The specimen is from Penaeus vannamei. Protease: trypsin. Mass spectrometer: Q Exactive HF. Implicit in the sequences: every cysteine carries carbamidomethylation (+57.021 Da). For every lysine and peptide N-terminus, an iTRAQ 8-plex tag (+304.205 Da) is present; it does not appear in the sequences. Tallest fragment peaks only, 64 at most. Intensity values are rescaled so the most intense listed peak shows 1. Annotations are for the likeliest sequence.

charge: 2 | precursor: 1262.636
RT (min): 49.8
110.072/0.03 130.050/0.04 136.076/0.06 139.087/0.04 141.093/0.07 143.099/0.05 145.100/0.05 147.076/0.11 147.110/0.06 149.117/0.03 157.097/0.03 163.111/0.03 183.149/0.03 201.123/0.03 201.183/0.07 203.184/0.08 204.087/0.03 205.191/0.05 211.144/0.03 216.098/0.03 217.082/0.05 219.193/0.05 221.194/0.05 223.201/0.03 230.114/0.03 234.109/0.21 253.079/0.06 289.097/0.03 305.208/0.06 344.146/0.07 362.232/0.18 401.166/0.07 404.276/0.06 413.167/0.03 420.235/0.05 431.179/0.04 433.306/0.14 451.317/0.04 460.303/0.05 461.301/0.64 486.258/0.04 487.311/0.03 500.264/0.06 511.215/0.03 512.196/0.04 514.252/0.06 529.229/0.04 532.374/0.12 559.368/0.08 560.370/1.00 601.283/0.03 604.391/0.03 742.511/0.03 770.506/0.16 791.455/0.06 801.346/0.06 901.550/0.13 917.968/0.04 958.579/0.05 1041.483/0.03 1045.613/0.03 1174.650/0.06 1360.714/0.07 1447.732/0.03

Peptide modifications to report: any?
The answer is no.

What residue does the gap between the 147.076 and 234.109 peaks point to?
The difference is 87.033, which corresponds to serine (S), residue mass 87.032.

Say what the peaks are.
147.08 y1+ +Q; 234.11 y2+ +S; 362.23 b1+ +G; 461.30 b2+ +V; 560.37 b3+ +V; 770.51 b5+ +PL; 901.55 b6+ +M; 958.58 b7+ +G; 1045.61 b8+ +S; 1174.65 b9+ +E; 1360.71 b11+ +GE; 1447.73 b12+ +S; 130.05 y1-NH3+; 216.10 y2-H2O+; 217.08 y2-NH3+; 433.31 a2+; 532.37 a3+; 742.51 a5+; 183.15 int(PL-CO); 201.12 int(LS); 211.14 int(PL); 230.11 int(TQ); 344.15 int(LDD); 401.17 int(GLDD); 431.18 int(DDLS)

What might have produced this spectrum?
{"GVVPLMGSEGESTTQGLDDLSQ": 0.90}

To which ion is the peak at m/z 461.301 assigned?
Ion: b2+. m/z: 461.301. Corresponds to the first 2 residues (GV), charge 1+.

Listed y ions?
y1 and y2.